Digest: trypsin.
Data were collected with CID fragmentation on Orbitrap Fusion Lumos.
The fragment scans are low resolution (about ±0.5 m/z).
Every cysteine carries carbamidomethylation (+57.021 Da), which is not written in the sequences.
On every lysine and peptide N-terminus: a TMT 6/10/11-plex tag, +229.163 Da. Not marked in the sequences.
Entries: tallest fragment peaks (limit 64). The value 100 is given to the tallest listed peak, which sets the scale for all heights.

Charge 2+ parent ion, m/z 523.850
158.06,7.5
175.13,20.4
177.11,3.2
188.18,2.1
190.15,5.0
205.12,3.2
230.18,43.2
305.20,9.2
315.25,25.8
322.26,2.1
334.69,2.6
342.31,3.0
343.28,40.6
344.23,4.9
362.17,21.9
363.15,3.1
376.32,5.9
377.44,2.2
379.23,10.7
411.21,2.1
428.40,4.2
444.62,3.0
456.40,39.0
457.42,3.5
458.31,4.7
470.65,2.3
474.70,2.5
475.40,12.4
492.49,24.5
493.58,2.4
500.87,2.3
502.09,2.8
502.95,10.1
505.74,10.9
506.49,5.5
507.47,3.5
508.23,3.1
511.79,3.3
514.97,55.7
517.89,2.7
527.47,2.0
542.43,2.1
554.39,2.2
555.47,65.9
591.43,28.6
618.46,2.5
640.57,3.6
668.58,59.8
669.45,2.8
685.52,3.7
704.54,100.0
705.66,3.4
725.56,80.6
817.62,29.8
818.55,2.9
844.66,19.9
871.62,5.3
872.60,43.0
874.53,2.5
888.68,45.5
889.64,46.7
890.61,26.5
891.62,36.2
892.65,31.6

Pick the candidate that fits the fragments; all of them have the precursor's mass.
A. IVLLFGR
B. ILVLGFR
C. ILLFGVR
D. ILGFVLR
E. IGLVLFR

B = ILVLGFR. Matching b and y ions: 8 for A, 12 for B, 6 for C, 6 for D and 6 for E.

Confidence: near certain
What each peak is:
158.06,y1-NH3
175.13,y1
305.20,y2-NH3
315.25,a1
322.26,y2
343.28,b1
362.17,y3-NH3
363.15,y3-NH3 M+1
379.23,y3
428.40,a2
456.40,b2
457.42,b2 M+1
475.40,y4-NH3
492.49,y4
493.58,y4 M+1
514.97,parent-H2O(2+)
527.47,a3
555.47,b3
591.43,y5
640.57,a4
668.58,b4
669.45,b4 M+1
704.54,y6
705.66,y6 M+1
725.56,b5
844.66,a6
872.60,b6